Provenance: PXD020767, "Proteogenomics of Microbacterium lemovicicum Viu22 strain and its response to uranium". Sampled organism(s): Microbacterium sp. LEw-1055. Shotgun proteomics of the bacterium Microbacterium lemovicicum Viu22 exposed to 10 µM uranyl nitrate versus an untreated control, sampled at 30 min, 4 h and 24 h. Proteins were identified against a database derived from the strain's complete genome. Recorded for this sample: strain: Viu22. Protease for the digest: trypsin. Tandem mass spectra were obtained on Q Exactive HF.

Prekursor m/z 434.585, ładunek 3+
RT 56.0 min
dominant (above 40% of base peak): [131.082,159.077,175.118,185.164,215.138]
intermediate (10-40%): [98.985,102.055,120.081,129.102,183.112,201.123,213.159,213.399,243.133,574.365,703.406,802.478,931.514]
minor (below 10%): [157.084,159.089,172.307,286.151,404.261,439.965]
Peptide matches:
  SAVIEVEGLTKR: 99%
Elemental formula: C56H100N16O19
Share of listed intensity explained: 75%
Bond coverage: 7 of 11
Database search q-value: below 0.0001
Precursor neutral mass: 1300.733 Da
Matched peaks:
- imm E, 102.06
- a2+, 131.08
- b2+, 159.08
- y1+, 175.12
- VI-CO internal, 185.16
- VI internal, 213.16
- LT internal, 215.14
- IE internal, 243.13
- y3+, 404.26
- y5+, 574.37
- y6+, 703.41
- y7+, 802.48
- y8+, 931.51